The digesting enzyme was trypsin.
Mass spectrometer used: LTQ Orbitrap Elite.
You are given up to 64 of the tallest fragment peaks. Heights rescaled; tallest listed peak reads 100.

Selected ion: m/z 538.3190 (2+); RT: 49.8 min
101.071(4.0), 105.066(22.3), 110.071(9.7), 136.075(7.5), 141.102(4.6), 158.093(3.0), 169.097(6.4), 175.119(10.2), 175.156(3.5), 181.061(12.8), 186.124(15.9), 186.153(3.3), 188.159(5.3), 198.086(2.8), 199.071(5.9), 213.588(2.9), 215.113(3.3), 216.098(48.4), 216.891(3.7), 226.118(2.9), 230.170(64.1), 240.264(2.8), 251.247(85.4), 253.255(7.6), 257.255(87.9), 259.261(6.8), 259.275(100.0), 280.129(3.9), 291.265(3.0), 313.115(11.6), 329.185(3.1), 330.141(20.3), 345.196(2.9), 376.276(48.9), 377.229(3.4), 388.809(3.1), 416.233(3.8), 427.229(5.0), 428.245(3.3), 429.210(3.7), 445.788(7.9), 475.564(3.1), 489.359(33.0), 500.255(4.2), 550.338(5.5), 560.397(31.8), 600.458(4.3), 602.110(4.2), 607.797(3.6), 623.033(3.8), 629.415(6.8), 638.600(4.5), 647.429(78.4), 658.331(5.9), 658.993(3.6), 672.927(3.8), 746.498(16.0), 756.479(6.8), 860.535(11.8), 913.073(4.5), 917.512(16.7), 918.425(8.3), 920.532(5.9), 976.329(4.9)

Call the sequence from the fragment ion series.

Precursor (2+) at m/z 538.3190: neutral mass 1074.623 Da.

Take water plus a proton (19.018) as the start and read the y series from the C-terminus:
y1 376.276: +357.258 = K(+229.16)
y2 489.359: +113.083 = L/I
y3 560.397: +71.038 = A
y4 647.429: +87.032 = S
y5 746.498: +99.069 = V
y6 860.535: +114.037 = N
The last y ion falls 215.10 short of MH+, which corresponds to maybe N + T, or Q + S; order not shown

b ions in order from the N-terminus, measured from a proton (1.007):
b2 216.098: +215.091 = maybe N + T, or Q + S; order not shown
b3 330.141: +114.043 = N
b4 429.210: +99.069 = V

Result: [gap 215.091]NVSALK[TMT6plex], incomplete where a mass is shown. Any L could be I.

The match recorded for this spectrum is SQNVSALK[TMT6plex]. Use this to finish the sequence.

215.091 = SQ (calculated 215.091)
Its calculated mass is 1074.624 Da, and the precursor gives 1074.623.

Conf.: 0.99
Labelled peaks: 376.276 (y(1)), 489.359 (y(2)), 560.397 (y(3)), 647.429 (y(4)), 746.498 (y(5)), 860.535 (y(6)), 216.098 (b(2)), 330.141 (b(3)), 429.210 (b(4)), 629.415 (y(4)-H2O), 198.086 (b(2)-H2O), 199.071 (b(2)-NH3), 313.115 (b(3)-NH3), 101.071 (Q immonium), 230.170 (intact tag)